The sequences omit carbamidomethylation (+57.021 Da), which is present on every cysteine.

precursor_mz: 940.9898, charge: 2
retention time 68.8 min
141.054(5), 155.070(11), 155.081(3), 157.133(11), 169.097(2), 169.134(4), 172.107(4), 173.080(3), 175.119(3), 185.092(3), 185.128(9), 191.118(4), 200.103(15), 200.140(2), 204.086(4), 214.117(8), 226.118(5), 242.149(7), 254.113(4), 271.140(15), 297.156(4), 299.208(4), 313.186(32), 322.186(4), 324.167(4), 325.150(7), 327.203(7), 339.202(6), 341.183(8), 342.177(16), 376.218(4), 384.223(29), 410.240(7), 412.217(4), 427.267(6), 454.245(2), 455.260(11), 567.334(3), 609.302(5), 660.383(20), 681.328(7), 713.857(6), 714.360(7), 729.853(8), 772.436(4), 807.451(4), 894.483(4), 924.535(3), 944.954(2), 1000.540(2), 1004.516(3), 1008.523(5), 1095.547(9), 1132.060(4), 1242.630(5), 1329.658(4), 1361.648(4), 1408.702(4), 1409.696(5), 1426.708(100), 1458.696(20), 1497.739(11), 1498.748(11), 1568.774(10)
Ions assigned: y1+ +R at 175.119; y2+ +F at 322.186; y5+ +PQI at 660.383; y6+ +F at 807.451; y7+ +S at 894.483; y8+ +N at 1008.523; y9+ +S at 1095.547; y10+ +F at 1242.630; y11+ +S at 1329.658; y12+ +P at 1426.708; y12++ at 713.857; y13+ +A at 1497.739; y14+ +A at 1568.774; b2+ +AI at 185.128; b3+ +Q at 313.186; b4+ +A at 384.223; b5+ +A at 455.260; y12-H2O+ at 1408.702; y12-NH3+ at 1409.696; a2+ at 157.133; a5+ at 427.267; internal AP at 169.097; internal QA-CO at 172.107; internal PS at 185.092; internal QA at 200.103; internal PQ at 226.118; internal IQ at 242.149; internal QAA at 271.140; internal PQI at 339.202; y12++ iso1 at 714.360; y13+ iso1 at 1498.748
Sequence: AIQAAPSFSNSFPQIFR - 99%
PTMs: none; Theoretical neutral mass: 1879.9581 Da; Bond coverage: 13 of 16; Organism: Homo sapiens

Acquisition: This sample is of Homo sapiens origin. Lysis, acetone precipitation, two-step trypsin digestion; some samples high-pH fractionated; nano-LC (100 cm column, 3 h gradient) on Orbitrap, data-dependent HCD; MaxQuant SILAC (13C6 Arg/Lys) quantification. Experimental condition: strain: HCA2-hTert; material: primary fibroblasts; genotype: ATG5 knockout; treatment: heavy SILAC labeling (13C6 Arg, 13C6 Lys); time: 4 days of labeling; medium: SILAC MEM with 15% dialyzed FBS; setting: confluent quiescent culture; fraction: 8. Peptide fragmentation: HCD.